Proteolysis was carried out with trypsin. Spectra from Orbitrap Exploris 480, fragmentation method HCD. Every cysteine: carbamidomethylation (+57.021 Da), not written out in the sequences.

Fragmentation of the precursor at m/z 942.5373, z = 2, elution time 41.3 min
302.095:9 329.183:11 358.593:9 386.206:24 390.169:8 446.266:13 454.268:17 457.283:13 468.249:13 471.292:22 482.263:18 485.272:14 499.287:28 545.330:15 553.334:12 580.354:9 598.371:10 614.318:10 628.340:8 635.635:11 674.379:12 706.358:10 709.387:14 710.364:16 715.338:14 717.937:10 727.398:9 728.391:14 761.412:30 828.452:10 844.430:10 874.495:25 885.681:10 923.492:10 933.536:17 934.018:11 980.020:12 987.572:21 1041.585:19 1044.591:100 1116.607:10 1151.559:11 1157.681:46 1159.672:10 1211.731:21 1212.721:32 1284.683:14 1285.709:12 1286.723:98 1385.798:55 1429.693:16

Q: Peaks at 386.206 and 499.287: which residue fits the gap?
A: gap=113.081; residue=leucine or isoleucine (L/I); residue mass=113.084

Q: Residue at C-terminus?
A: K, lysine.

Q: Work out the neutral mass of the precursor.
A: Multiplying (m/z − 1.00728) by 2 gives a neutral mass of 1883.060 Da.

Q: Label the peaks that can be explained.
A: 1044.591 -> y10, 1286.723 -> y12, 1385.798 -> y13, 1157.681 -> y11, 761.412 -> y7, 499.287 -> b5, 874.495 -> y8, 386.206 -> b4, 471.292 -> a5, 987.572 -> y9, 482.263 -> b5-17, 933.536 -> p-18^2, 710.364 -> b7-17, 545.330 -> y5, 709.387 -> b7-18, 446.266 -> y4, 674.379 -> y6, 934.018 -> p-17^2, 329.183 -> internal TNL, 580.354 -> b6-18, 727.398 -> b7

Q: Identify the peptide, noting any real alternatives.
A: {"LGTNLVELGLLSEVDLAK": "99%"}

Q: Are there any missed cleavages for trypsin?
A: None were missed.

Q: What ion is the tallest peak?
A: m/z 1044.591, ion y10, the last 10 residues (GLLSEVDLAK), charge 1+.